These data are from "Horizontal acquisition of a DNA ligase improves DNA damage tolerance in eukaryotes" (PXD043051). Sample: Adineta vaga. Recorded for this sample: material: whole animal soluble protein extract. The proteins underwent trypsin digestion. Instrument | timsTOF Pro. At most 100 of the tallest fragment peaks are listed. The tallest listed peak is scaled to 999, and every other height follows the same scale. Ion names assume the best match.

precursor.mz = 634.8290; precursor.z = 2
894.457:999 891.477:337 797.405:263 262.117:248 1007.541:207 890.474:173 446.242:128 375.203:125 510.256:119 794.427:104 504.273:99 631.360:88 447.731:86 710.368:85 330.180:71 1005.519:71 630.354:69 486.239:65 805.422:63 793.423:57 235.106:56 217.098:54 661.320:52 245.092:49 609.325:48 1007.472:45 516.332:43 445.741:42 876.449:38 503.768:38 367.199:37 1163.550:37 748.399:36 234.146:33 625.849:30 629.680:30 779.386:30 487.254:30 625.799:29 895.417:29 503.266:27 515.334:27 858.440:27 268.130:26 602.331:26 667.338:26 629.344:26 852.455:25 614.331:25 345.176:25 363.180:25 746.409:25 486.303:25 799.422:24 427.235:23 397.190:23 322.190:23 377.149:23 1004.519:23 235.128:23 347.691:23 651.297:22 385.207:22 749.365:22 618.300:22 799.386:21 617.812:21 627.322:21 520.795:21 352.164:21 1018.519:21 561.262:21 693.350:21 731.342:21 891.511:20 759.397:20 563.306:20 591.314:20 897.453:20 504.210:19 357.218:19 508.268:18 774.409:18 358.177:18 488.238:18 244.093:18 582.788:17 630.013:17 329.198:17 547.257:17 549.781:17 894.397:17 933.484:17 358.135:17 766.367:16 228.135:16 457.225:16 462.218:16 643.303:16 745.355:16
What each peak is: y2 234.146, y4 510.256, y5 609.325, y6 710.368, y7 797.405, y8 894.457, y8^2+ 447.731, y9 1007.541, y9^2+ 504.273, b2 262.117, b3 375.203, b7 759.397, y3-H2O 345.176, y5-H2O 591.314, y6-NH3 693.350, y7-H2O 779.386, y8-H2O 876.449, b2-NH3 245.092, b3-NH3 358.177, b6-NH3 643.303, NL internal 228.135, PSTV internal 385.207, PSTVFE internal 661.320
Assignment: FNLPSTVFESK
Confidence: 99%
Close rivals: none close
Formula: C59H89N13O18 | Share of listed intensity explained: 48% | Cleavages seen: 7 of 10 | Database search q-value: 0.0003 | Residues whose order the peaks leave open: F1-N2, F8-E9, S10-K11
Likely interfering peptide: DFNPYDQLVR (2+, m/z 633.81): b3 377.149, y5 630.354, y6 793.423, y7 890.474, y8 1004.519